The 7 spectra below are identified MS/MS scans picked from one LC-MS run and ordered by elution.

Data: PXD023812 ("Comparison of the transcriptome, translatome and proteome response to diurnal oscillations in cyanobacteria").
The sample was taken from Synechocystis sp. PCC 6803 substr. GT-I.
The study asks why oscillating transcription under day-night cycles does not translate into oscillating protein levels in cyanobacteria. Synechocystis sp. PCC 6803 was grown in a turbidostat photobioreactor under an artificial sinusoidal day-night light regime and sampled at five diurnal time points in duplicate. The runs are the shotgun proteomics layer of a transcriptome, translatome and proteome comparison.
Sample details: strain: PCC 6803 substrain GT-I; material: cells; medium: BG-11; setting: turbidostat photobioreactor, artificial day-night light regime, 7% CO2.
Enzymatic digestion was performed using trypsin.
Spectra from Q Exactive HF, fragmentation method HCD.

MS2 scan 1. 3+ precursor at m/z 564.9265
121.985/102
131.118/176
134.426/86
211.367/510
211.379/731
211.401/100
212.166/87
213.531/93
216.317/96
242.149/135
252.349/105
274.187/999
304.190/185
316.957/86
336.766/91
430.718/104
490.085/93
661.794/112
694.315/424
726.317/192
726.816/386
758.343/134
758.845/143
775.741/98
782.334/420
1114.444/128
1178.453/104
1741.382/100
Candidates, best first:
1) IQEWM[+15.9949]EERGEDVR (90%)
Ions assigned: y2 274.19; y7^2 430.72; y10^2 661.79; y11^2 726.32; b2 242.15; y11-CH4SO^2 694.32

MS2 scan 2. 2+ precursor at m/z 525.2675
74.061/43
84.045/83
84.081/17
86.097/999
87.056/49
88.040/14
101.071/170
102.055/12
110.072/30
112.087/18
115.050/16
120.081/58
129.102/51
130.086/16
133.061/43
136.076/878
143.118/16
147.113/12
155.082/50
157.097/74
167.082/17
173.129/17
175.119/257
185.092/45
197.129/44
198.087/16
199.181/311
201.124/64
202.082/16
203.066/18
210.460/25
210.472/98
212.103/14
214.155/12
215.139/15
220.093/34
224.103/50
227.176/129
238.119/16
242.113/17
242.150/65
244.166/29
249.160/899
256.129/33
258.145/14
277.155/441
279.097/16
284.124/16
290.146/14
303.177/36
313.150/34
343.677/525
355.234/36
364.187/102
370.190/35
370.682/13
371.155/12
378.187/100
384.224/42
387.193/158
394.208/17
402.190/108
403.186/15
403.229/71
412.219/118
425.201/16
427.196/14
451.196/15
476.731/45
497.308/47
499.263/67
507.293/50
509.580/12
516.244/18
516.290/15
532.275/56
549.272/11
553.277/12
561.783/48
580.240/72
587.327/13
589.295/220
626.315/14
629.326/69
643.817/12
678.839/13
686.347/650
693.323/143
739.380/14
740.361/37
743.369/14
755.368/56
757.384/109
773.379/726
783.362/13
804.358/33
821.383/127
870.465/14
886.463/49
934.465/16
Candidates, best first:
1) YLSPGELDR (99%)
Ions assigned: y1 175.12; y2 290.15; y3 403.23; y4 532.28; y5 589.30; y6 686.35; y6^2 343.68; y7 773.38; y7^2 387.19; y8 886.46; b2 277.16; b3 364.19; y7-H2O 755.37; y7-H2O^2 378.19; a2 249.16; int(PG) 155.08; int(SP-CO) 157.10; int(SP-H2O) 167.08; int(LS-CO) 173.13; int(SP) 185.09; int(LS) 201.12; int(SPG-H2O) 224.10; int(SPG) 242.11; int(PGE) 284.12; int(SPGE) 371.16; immonium E-H2O 84.05; immonium L/I 86.10; immonium D 88.04; immonium E 102.06; immonium R-NH3 112.09; immonium Y 136.08

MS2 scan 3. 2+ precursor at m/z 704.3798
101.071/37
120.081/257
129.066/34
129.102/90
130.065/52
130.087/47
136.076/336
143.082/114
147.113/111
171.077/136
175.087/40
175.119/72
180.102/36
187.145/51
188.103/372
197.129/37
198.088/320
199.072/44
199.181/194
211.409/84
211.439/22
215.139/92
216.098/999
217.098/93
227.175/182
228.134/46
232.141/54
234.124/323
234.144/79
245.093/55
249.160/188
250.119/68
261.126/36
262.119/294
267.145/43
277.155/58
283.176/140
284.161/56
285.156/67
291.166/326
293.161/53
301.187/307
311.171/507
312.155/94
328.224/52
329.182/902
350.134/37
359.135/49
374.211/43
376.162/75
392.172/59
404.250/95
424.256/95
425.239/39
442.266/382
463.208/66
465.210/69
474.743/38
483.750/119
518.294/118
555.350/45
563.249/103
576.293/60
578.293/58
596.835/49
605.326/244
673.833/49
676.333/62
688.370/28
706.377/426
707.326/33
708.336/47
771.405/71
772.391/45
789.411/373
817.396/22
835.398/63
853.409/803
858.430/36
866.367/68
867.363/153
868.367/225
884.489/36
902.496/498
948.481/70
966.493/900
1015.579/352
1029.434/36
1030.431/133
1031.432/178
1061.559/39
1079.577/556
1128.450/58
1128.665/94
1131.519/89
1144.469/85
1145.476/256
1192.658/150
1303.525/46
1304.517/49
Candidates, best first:
1) NTLLIM[+15.9949]TSNIGSK (99%)
Ions assigned: y1 147.11; y2 234.14; y3 291.17; y4 404.25; y5 518.29; y6 605.33; y7 706.38; y8 853.41; y9 966.49; y9^2 483.75; y10 1079.58; y11 1192.66; y11^2 596.84; b2 216.10; b3 329.18; b4 442.27; b5 555.35; y1-H2O 129.10; y1-NH3 130.09; y7-H2O 688.37; y8-CH4SO 789.41; y8-H2O 835.40; y9-CH4SO 902.50; y9-H2O 948.48; y9-H2O^2 474.74; y10-CH4SO 1015.58; y10-H2O 1061.56; y11-CH4SO 1128.67; b2-H2O 198.09; b2-NH3 199.07; b3-H2O 311.17; b3-NH3 312.16; b4-H2O 424.26; b4-NH3 425.24; a2 188.10; a3 301.19; int(TL-CO) 187.15; int(TL-H2O) 197.13; int(LL-CO) 199.18; int(TL) 215.14; int(LL) 227.18; int(NI) 228.13; int(IM[+15.9949]) 261.13; int(NIG) 285.16; int(TLL) 328.22; int(LIM[+15.9949]) 374.21

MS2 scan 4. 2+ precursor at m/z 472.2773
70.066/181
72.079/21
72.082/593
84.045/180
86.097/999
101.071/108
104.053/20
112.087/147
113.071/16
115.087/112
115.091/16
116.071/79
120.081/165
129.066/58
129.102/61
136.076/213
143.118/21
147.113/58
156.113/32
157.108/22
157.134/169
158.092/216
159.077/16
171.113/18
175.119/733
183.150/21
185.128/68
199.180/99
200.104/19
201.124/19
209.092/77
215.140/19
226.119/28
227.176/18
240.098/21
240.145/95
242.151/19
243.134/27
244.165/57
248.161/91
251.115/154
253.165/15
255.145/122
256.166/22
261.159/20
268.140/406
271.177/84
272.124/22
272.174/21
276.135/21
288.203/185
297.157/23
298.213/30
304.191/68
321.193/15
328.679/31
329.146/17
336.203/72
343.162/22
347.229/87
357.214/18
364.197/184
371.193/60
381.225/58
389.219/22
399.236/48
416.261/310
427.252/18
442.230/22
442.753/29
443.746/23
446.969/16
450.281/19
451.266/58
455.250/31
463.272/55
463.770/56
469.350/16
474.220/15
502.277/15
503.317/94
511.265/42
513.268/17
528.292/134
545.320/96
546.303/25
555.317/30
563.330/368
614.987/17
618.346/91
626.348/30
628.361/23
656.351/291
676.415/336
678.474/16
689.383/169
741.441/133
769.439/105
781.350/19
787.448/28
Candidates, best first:
1) [-17.0265]-QRLFQLR (99%)
Ions assigned: y1 175.12; y2 288.20; y3 416.26; y4 563.33; y5 676.42; b2 268.14; b3 381.23; b4 528.29; b5 656.35; b5^2 328.68; b6 769.44; y1-H2O 157.11; y1-NH3 158.09; y2-NH3 271.18; y3-NH3 399.24; y4-H2O 545.32; y4-NH3 546.30; b2-NH3 251.12; b3-NH3 364.20; b4-NH3 511.27; a1 84.05; a2 240.15; a5 628.36; a6 741.44; parent-H2O^2 463.27; int(QL) 242.15; int(LF) 261.16; int(FQ) 276.14; int(LFQ) 389.22; immonium L/I 86.10; immonium Q 101.07; immonium R-NH3 112.09; immonium F 120.08; parent-H2O^2 iso1 463.77

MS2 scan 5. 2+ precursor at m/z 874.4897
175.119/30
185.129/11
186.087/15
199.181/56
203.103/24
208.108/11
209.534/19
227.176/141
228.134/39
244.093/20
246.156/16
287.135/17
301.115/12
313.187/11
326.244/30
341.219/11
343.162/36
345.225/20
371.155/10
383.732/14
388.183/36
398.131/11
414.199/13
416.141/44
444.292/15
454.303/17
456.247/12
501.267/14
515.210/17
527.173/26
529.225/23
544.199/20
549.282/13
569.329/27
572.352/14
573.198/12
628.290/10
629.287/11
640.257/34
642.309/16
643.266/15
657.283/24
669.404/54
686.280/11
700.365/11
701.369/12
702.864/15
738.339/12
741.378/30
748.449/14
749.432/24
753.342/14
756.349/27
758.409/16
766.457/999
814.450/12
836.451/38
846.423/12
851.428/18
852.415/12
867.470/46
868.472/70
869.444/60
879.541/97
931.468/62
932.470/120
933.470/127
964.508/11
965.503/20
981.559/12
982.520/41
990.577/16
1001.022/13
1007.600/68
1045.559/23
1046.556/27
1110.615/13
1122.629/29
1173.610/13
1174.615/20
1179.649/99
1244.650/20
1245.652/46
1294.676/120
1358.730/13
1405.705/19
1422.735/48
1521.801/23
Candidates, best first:
1) LLVQDGDQIPPGAVVAR (99%)
Ions assigned: y1 175.12; y2 246.16; y3 345.23; y4 444.29; y6 572.35; y7 669.40; y8 766.46; y8^2 383.73; y9 879.54; y10 1007.60; y11 1122.63; y12 1179.65; y13 1294.68; y14 1422.74; y15 1521.80; b2 227.18; b3 326.24; b4 454.30; b5 569.33; b7 741.38; b8 869.44; b9 982.52; y8-NH3 749.43; y10-NH3 990.58; y14-NH3 1405.71; y14-H2O^2 702.86; b8-H2O 851.43; b8-NH3 852.42; b9-H2O 964.51; b9-NH3 965.50; a2 199.18; int(VQ) 228.13; int(QD) 244.09; int(QDG) 301.12; int(LVQ) 341.22; int(VQD) 343.16; int(GDQI) 414.20; int(QDGD) 416.14; int(LVQD) 456.25

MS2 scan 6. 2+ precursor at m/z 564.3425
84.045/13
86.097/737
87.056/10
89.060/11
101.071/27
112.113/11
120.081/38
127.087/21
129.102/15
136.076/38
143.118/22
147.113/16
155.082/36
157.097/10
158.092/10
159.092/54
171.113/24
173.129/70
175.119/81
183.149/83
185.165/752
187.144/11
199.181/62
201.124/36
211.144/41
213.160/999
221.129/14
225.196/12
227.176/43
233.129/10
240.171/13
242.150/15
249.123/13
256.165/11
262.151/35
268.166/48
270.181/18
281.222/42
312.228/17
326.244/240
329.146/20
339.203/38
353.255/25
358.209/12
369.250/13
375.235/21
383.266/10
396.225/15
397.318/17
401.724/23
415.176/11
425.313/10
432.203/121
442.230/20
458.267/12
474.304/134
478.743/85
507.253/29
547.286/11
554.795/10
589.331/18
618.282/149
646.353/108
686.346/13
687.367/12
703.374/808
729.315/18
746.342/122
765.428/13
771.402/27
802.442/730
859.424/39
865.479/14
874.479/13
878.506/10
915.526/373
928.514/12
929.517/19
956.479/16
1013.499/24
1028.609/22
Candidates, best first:
1) VLIVGGDVLSR (99%)
Ions assigned: y1 175.12; y2 262.15; y3 375.24; y4 474.30; y5 589.33; y6 646.35; y7 703.37; y8 802.44; y8^2 401.72; y9 915.53; y9^2 458.27; y10 1028.61; b2 213.16; b3 326.24; b4 425.31; y1-NH3 158.09; y3-NH3 358.21; y7-NH3 686.35; a2 185.17; a4 397.32; int(VG-CO) 129.10; int(VG) 157.10; int(LS-CO) 173.13; int(LI-CO) 199.18; int(LS) 201.12; int(LI) 227.18; int(IVG) 270.18; int(VGGD) 329.15; int(LIVG) 383.27; immonium L/I 86.10

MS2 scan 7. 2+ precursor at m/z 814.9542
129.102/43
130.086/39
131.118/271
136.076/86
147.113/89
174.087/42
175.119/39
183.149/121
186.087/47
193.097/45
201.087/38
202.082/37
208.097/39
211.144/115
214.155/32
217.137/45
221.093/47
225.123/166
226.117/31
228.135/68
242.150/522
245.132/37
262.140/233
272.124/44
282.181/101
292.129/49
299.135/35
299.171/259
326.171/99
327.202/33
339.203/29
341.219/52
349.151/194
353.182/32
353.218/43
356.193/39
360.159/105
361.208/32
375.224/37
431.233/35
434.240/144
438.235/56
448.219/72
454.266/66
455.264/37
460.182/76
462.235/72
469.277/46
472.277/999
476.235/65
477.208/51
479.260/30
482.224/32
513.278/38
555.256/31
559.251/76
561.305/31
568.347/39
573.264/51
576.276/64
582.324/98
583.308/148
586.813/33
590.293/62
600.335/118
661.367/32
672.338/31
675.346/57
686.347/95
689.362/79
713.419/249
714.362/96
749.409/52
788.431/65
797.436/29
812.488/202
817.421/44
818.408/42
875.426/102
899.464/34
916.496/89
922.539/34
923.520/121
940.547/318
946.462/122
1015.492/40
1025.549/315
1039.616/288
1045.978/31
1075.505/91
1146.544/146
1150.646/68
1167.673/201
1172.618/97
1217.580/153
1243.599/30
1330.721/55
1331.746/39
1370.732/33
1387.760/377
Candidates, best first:
1) LQGYQVQVLQPLDK (99%)
Ions assigned: y1 147.11; y2 262.14; y3 375.22; y4 472.28; y5 600.34; y6 713.42; y7 812.49; y8 940.55; y9 1039.62; y10 1167.67; y12 1387.76; b2 242.15; b3 299.17; b4 462.24; b5 590.29; b6 689.36; b7 817.42; b8 916.50; y1-H2O 129.10; y1-NH3 130.09; y4-H2O 454.27; y5-H2O 582.32; y5-NH3 583.31; y8-H2O 922.54; y8-NH3 923.52; y10-NH3 1150.65; y12-NH3 1370.73; y13-H2O^2 749.41; b2-NH3 225.12; b5-NH3 573.26; b6-NH3 672.34; b8-NH3 899.46; a2 214.16; a4 434.24; a6 661.37; int(PL-CO) 183.15; int(QG) 186.09; int(GY-CO) 193.10; int(PL) 211.14; int(GY) 221.09; int(QP) 226.12; int(QV) 228.14; int(YQ) 292.13; int(PLD) 326.17; int(VQV) 327.20; int(LQP) 339.20; int(QVL) 341.22; int(QGY) 349.15; int(QVQ) 356.19; int(GYQV) 448.22; int(QVQV) 455.26; int(QVLQ) 469.28; int(QGYQ) 477.21; immonium Y 136.08